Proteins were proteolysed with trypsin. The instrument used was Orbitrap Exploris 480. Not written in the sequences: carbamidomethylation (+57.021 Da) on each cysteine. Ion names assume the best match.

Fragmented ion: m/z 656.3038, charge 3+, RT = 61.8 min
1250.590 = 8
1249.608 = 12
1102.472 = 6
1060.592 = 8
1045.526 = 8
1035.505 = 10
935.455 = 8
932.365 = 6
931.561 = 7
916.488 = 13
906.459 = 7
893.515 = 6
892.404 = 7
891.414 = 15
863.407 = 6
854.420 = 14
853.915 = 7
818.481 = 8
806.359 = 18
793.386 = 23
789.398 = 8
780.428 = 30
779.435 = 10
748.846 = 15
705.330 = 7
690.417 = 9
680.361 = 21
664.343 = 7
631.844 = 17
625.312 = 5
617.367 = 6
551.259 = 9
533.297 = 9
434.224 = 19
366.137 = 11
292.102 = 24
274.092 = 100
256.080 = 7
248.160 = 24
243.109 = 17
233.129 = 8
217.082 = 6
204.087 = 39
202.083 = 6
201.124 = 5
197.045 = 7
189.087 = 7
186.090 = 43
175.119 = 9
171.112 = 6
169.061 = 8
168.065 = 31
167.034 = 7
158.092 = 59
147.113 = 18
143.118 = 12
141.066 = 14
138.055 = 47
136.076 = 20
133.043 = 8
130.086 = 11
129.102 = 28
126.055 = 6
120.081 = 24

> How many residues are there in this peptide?
Residue count: 18.

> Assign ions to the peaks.
147.113 [y1 +K], 248.160 [y2 +T], 434.224 [y4 +GE], 533.297 [y5 +V], 680.361 [y6 +F], 779.435 [y7 +V], 916.488 [y8 +H], 1045.526 [y9 +E], 625.312 [y11^2 +GF], 705.330 [y12^2 +C], 748.846 [y13^2 +S], 806.359 [y14^2 +D], 891.414 [y16^2 +GL], 186.090 [b2 +NA], 243.109 [b3 +G], 129.102 [y1-18], 130.086 [y1-17], 169.061 [b2-17], 158.092 [a2], 120.081 [imm. F], 133.043 [imm. C(cam)]

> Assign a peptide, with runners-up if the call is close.
- NAGLDSCGFEHVFVGETK: 99%
Further peaks fit a co-eluting peptide: HGVQELEIELQSQLSKK (3+, m/z 656.02): 551.259 [b5], 664.343 [b6], 690.417 [y6], 793.386 [b7], 931.561 [y8], 1035.505 [b9]